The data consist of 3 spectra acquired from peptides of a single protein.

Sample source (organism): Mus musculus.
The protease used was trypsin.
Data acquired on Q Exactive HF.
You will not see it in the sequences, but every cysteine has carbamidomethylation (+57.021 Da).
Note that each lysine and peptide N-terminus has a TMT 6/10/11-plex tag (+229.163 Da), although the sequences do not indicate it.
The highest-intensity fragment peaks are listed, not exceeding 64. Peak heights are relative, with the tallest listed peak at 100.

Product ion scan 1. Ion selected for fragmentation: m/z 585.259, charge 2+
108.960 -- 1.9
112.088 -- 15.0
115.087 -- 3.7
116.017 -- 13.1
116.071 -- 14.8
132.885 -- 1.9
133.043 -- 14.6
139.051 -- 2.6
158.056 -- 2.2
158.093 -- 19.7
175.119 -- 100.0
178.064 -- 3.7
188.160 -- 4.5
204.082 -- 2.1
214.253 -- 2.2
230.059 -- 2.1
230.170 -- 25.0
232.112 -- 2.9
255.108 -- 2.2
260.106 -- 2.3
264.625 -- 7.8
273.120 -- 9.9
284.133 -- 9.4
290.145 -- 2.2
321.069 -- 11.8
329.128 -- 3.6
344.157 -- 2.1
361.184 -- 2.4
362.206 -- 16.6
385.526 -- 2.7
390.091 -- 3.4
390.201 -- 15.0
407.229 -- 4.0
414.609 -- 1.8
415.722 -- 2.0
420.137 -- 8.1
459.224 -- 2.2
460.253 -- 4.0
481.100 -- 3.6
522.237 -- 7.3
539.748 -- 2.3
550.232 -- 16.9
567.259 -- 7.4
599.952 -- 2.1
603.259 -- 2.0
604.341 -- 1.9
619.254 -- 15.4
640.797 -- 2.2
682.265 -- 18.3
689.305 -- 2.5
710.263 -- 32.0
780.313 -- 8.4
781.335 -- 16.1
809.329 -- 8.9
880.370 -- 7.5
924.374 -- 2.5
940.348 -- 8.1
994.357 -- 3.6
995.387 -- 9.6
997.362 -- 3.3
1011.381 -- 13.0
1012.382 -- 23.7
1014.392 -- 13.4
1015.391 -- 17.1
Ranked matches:
  CCCVADR (99%)
Ion assignments:
  112.088 immonium R-NH3
  133.043 immonium C(cam)
  158.093 y1-NH3+
  175.119 y1+
  230.170 tag ion
  232.112 internal CV-CO
  260.106 internal CV
  273.120 y2-NH3+
  290.145 y2+
  321.069 internal CC
  344.157 y3-NH3+
  361.184 y3+
  362.206 a1+
  390.201 b1+
  420.137 internal CCV
  460.253 y4+
  522.237 a2+
  550.232 b2+
  603.259 y5-NH3+
  682.265 a3+
  710.263 b3+
  780.313 y6+
  781.335 a4+
  809.329 b4+
  880.370 b5+
  995.387 b6+

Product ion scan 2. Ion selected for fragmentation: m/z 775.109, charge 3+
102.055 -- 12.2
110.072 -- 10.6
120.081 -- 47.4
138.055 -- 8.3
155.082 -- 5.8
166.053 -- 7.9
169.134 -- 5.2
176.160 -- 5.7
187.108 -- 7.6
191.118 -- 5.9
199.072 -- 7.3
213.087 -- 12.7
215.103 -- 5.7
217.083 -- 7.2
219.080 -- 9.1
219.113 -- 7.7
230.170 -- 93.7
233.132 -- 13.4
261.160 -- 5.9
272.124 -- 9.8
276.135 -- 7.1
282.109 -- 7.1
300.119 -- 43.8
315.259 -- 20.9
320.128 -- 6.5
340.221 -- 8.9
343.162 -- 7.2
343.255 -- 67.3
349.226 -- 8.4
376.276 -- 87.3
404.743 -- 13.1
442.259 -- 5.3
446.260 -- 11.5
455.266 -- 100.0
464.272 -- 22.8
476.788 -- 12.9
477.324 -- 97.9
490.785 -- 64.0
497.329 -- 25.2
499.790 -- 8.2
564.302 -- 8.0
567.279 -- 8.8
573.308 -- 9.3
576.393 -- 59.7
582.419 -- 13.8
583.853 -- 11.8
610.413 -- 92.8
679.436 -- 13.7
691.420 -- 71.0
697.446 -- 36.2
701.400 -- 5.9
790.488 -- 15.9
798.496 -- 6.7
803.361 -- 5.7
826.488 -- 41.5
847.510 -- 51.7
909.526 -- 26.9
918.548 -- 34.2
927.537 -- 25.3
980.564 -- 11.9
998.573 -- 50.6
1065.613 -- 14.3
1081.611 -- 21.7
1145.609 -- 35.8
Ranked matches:
  LPGISETAM(+15.99)IFAGVDVTK (99%)
Ion assignments:
  102.055 immonium E
  120.081 immonium F
  155.082 internal PG
  187.108 internal VD-CO
  191.118 internal FA-CO
  199.072 internal SE-H2O
  215.103 internal VD
  217.083 internal SE
  219.080 internal AM(+15.99)
  219.113 internal FA
  230.170 tag ion
  261.160 internal IF
  272.124 internal GVD
  276.135 internal FAG
  315.259 a1+
  320.128 internal TAM(+15.99)
  343.162 internal AGVD
  343.255 b1+
  376.276 y1+
  477.324 y2+
  497.329 b3+
  576.393 y3+
  582.419 a4+
  610.413 b4+
  679.436 b5-H2O+
  691.420 y4+
  697.446 b5+
  790.488 y5+
  798.496 a6+
  826.488 b6+
  847.510 y6+
  909.526 b7-H2O+
  918.548 y7+
  927.537 b7+
  980.564 b8-H2O+
  998.573 b8+
  1065.613 y8+
  1081.611 b9-CH4SO+
  1145.609 b9+

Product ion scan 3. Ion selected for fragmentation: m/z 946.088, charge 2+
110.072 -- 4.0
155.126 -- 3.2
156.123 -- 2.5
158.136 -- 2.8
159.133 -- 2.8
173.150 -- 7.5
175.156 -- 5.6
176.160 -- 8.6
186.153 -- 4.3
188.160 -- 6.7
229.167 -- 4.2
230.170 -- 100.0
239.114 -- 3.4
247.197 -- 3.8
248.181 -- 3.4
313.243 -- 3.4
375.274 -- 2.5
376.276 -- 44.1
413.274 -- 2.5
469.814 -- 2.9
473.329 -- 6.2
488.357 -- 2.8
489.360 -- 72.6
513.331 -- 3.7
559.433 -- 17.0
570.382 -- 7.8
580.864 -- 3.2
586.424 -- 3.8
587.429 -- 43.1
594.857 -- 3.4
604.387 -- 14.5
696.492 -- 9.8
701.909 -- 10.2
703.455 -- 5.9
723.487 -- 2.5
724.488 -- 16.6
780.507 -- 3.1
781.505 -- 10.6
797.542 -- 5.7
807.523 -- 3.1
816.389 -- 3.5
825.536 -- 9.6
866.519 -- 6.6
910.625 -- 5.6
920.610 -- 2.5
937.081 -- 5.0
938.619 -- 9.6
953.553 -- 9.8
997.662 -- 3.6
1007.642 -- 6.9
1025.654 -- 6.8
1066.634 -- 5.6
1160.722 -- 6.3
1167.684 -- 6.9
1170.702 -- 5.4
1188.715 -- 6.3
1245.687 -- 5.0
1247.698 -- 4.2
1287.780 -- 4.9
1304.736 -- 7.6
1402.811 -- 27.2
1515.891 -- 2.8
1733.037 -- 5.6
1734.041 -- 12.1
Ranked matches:
  KHTLSYVDIK (99%)
Ion assignments:
  110.072 immonium H
  230.170 tag ion
  239.114 internal HT
  376.276 y1+
  489.360 y2+
  513.331 b5++
  559.433 a1+
  587.429 b1+
  594.857 b6++
  604.387 y3+
  696.492 a2+
  701.909 b8++
  703.455 y4+
  724.488 b2+
  797.542 a3+
  807.523 b3-H2O+
  825.536 b3+
  866.519 y5+
  910.625 a4+
  920.610 b4-H2O+
  937.081 p-H2O++
  938.619 b4+
  953.553 y6+
  997.662 a5+
  1007.642 b5-H2O+
  1025.654 b5+
  1066.634 y7+
  1160.722 a6+
  1167.684 y8+
  1170.702 b6-H2O+
  1188.715 b6+
  1287.780 b7+
  1304.736 y9+
  1402.811 b8+
  1515.891 b9+

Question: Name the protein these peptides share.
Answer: Succinate dehydrogenase [ubiquinone] flavoprotein subunit, mitochondrial (Sdha, Q8K2B3).

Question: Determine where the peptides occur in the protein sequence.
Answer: CCCVADR (189-195), LPGISETAMIFAGVDVTK (380-397), KHTLSYVDIK (624-633).

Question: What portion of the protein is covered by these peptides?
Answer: They cover 5% of the protein, 35 of its 664 residues.